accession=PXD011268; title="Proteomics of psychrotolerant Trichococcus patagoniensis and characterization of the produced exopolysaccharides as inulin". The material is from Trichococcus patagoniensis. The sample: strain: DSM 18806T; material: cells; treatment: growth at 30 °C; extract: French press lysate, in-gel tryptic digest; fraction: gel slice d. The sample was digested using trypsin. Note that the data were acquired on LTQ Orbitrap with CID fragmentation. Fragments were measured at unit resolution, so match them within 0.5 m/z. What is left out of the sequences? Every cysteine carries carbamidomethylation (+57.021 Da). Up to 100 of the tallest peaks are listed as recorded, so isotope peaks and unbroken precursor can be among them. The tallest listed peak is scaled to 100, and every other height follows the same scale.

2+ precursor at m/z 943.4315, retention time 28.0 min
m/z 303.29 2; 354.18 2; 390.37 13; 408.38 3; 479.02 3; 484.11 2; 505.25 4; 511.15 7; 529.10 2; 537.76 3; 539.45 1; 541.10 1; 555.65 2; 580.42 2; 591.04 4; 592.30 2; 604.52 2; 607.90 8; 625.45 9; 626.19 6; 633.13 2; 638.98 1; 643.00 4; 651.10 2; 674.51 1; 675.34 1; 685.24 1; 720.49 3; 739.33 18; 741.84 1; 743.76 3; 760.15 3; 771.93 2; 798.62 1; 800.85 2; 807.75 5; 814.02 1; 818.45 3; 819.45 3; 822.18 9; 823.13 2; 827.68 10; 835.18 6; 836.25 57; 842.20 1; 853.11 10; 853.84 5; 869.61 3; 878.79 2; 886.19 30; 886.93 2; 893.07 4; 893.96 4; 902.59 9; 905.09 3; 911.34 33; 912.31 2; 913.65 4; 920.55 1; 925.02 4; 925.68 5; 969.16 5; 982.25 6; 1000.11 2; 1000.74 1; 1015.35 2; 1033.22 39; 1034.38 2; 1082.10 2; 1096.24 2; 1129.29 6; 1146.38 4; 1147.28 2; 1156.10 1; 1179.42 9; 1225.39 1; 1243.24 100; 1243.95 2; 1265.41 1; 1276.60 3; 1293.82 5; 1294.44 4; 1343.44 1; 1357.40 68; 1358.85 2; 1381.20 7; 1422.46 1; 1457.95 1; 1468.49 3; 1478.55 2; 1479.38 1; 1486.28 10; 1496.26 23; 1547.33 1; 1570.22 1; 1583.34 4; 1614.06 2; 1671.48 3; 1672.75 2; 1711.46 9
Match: TLGQENPIFM(ox)M(ox)SDSGAR, firm
Modified residues: oxidation on M10 and oxidation on M11 | Share of listed intensity explained: 64% | Protein's organism: Trichococcus patagoniensis | Residues the ladder does not order: T1-L2, G15-A16
Peaks accounted for:
b5-H2O 511.15
b6-NH3 626.19
b6 643.00
y7 739.33
y13^2+ 743.76
y14^2+ 807.75
y15-H2O^2+ or y15-NH3^2+ 827.68
b8-H2O 835.18
y15^2+ 836.25
b8 853.11
y8 886.19
b9-H2O 982.25
y9 1033.22
y9 iso1 1034.38
y10 1146.38
y11 1243.24
b11 1294.44
y12 1357.40
b12 1381.20
y13 1486.28
b13 1496.26
b14 1583.34
y15 1671.48
b16 1711.46